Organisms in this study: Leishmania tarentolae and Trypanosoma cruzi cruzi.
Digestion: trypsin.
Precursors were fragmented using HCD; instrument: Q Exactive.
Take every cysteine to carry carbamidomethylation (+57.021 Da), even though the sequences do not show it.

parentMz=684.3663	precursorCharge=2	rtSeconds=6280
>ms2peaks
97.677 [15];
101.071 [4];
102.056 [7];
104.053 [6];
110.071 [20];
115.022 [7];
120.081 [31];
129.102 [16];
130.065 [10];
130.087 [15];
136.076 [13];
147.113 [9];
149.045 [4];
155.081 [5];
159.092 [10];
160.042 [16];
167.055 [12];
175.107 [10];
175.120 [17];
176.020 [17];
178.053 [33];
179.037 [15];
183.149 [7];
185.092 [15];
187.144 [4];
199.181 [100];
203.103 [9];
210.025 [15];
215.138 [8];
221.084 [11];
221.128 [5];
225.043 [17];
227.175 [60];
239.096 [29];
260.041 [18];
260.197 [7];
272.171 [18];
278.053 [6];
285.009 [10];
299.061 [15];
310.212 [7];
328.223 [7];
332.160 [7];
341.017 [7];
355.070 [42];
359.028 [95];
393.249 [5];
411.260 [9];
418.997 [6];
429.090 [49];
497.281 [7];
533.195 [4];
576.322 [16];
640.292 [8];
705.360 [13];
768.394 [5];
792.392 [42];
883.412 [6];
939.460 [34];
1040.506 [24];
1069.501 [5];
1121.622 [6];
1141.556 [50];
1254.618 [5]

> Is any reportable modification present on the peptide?
None.

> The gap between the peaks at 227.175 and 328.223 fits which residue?
With a residue mass of 101.048, threonine (T) matches the gap of 101.048.

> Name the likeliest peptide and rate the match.
LLTTFSEGCVLK (99%)

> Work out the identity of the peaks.
a2 199.181; b2 227.175; y10 1141.556; y7 792.392; y8 939.460; F immonium 120.081; y9 1040.506; y5 576.322; y1-H2O 129.102; y1-NH3 130.087; y6 705.360; b4-H2O 411.260; y1 147.113; y2 260.197; E immonium 102.056; b3-H2O 310.212; b3 328.223

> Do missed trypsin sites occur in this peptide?
None present.